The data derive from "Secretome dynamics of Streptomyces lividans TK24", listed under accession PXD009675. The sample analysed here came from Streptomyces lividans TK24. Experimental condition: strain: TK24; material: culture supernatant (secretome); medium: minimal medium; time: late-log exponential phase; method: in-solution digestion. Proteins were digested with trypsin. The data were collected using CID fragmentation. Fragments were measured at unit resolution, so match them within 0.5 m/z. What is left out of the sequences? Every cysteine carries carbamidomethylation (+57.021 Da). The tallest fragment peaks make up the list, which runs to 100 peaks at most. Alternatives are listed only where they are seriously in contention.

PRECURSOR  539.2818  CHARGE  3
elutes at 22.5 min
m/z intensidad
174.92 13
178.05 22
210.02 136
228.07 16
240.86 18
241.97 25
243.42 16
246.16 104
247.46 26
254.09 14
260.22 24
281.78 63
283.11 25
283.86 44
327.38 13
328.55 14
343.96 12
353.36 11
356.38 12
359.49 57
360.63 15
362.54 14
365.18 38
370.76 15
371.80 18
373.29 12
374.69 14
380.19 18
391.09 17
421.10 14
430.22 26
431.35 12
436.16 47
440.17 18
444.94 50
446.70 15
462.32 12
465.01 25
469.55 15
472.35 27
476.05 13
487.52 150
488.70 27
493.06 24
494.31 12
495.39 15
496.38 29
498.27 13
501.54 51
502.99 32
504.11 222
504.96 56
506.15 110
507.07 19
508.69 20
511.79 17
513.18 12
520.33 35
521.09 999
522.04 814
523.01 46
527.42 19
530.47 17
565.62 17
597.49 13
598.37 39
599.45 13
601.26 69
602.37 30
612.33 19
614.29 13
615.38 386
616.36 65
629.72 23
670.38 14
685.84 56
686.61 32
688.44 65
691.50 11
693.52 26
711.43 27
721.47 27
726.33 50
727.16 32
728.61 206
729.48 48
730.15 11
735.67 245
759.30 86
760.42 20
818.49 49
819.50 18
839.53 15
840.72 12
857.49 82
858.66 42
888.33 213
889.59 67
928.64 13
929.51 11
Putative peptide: ARDEESAEIQQLVK
ID confidence: 0.99
Alternatives: -
Backbone bonds with an ion: 8 of 13
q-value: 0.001
Source protein: Secreted protein (SLIV_05455, A0ABN4DNC0)
Taxon: Streptomyces lividans
Neutral mass: 1614.824 Da
What each peak is: 246.16 y2, 472.35 b4, 487.52 y4, 488.70 y4 13C, 598.37 y5-NH3, 599.45 y5-NH3 13C, 601.26 b5, 602.37 b5 13C, 615.38 y5, 616.36 y5 13C, 711.43 y6-NH3, 728.61 y6, 729.48 y6 13C, 735.67 b13^2, 759.30 b7, 760.42 b7 13C, 857.49 y7, 858.66 y7 13C, 888.33 b8